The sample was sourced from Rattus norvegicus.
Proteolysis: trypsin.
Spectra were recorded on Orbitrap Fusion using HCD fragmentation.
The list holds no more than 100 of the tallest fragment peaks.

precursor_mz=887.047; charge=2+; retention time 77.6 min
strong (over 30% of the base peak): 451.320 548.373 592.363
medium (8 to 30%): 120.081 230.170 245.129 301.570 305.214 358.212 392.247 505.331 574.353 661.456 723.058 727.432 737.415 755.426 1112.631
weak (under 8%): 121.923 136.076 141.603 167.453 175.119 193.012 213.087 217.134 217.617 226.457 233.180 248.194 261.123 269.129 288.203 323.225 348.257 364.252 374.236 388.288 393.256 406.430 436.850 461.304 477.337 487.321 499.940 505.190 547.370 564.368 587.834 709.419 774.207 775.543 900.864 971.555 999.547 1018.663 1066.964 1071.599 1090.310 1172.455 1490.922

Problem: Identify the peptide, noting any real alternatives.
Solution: (tmtpro)-SLSYPFLLPK(tmtpro), confident, 99%

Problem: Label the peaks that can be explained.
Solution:
120.081,immonium F
136.076,immonium Y
217.134,int. PF-CO
245.129,int. PF
261.123,int. YP
305.214,intact tag
358.212,int. PFL
364.252,a1
392.247,b1
451.320,y1
461.304,y5++
477.337,a2
487.321,b2-H2O
505.331,b2
548.373,y2
564.368,a3
574.353,b3-H2O
592.363,b3
661.456,y3
727.432,a4
737.415,b4-H2O
755.426,b4
971.555,a6
999.547,b6
1018.663,y6
1112.631,b7

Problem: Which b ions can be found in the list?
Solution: b1, b2, b3, b4, b6 and b7.

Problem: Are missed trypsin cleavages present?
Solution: The peptide contains none.

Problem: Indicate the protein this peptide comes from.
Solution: Phospholipase D1 (Pld1, P70496), residues 713 to 722.

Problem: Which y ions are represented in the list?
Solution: y1, y2, y3, y5 and y6.